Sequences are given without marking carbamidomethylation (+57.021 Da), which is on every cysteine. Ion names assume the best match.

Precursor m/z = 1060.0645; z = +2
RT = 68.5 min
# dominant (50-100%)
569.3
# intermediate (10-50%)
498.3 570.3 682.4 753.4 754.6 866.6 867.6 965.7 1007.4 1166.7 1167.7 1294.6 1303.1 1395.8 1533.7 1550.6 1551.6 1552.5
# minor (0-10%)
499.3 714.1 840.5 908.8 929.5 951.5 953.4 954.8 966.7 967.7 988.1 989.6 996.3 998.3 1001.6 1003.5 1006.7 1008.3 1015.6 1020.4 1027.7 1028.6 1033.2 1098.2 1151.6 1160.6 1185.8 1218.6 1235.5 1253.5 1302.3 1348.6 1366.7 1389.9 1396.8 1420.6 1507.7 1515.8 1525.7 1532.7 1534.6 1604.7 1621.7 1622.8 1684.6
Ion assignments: {"498.3": "y4", "569.3": "y5 +A", "682.4": "y6 +I", "753.4": "y7 +A", "866.6": "y8 +L", "965.7": "y9 +V", "1166.7": "y11 +NS", "1294.6": "y12 +Q", "1395.8": "y13 +T", "953.4": "b8", "1253.5": "b11 +NSV", "1366.7": "b12 +L", "1550.6": "b14 +AI", "1621.7": "b15 +A", "1507.7": "y14-NH3", "1235.5": "b11-H2O", "1348.6": "b12-H2O", "1420.6": "b13-NH3", "1532.7": "b14-H2O", "1533.7": "b14-NH3", "1604.7": "b15-NH3", "499.3": "y4 M+1", "570.3": "y5 M+1", "754.6": "y7 M+1", "867.6": "y8 M+1", "966.7": "y9 M+1", "1167.7": "y11 M+1", "1396.8": "y13 M+1", "1534.6": "b14-NH3 M+1", "1551.6": "b14 M+1", "1622.8": "b15 M+1"}
Possible sequences:
- YGLTCETQNSVLAIAPLLR - 99%
Calculated mass: 2118.1143 Da
Precursor mass error: +0.1 ppm
Bond coverage: 9 of 18
Protein: U5 small nuclear ribonucleoprotein component (TCDM_06669, V5AW74)
Measured neutral mass: 2118.114 Da
Stretches of unproven order: Y1-E6, N9-S10, P16-R19

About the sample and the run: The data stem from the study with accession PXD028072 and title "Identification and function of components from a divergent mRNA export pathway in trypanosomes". This sample is of Trypanosoma cruzi Dm28c origin. Recorded for this sample: strain: Dm28c; treatment: pull-down bait TcSub2. enzyme=trypsin. The experiment used LTQ Orbitrap XL ETD as its mass spectrometer. Fragment m/z values are accurate only to about 0.5.